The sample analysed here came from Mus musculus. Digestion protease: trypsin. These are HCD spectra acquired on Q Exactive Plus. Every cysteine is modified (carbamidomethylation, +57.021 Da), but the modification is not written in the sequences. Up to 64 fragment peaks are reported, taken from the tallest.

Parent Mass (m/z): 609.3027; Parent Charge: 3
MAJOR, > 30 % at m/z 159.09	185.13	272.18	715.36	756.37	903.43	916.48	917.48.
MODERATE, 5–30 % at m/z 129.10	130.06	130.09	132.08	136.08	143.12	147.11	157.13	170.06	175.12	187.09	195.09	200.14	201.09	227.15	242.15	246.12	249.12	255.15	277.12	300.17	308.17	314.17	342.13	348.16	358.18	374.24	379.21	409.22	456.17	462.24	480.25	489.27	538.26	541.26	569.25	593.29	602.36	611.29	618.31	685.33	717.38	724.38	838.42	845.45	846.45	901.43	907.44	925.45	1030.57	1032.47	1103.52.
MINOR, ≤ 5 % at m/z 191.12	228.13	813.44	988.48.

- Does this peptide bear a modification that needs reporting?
  Modifications to report: none.

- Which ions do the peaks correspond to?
  147.11 (y1 +K) | 374.24 (y3 +NI) | 489.27 (y4 +D) | 618.31 (y5 +E) | 715.36 (y6 +P) | 358.18 (y6++) | 901.43 (y7 +W) | 195.09 (b2 +GH) | 308.17 (b3 +I) | 379.21 (b4 +A) | 480.25 (b5 +T) | 611.29 (b6 +M) | 724.38 (b7 +L) | 838.42 (b8 +N) | 925.45 (b9 +S) | 129.10 (y1-H2O) | 130.09 (y1-NH3) | 462.24 (b5-H2O) | 593.29 (b6-H2O) | 907.44 (b9-H2O) | 342.13 (int PED) | 456.17 (int PEDN) | 569.25 (int PEDNI) | 159.09 (immonium W)

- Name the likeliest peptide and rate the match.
  1) GHIATMLNSWPEDNIK (99%)
Looks chimeric with: IAEFAFEYAR, 2+, precursor 608.80. Ions: 175.12 (y1) | 185.13 (b2) | 314.17 (b3) | 409.22 (y3) | 538.26 (y4) | 685.33 (y5) | 756.37 (y6) | 903.43 (y7) | 1032.47 (y8) | 1103.52 (y9)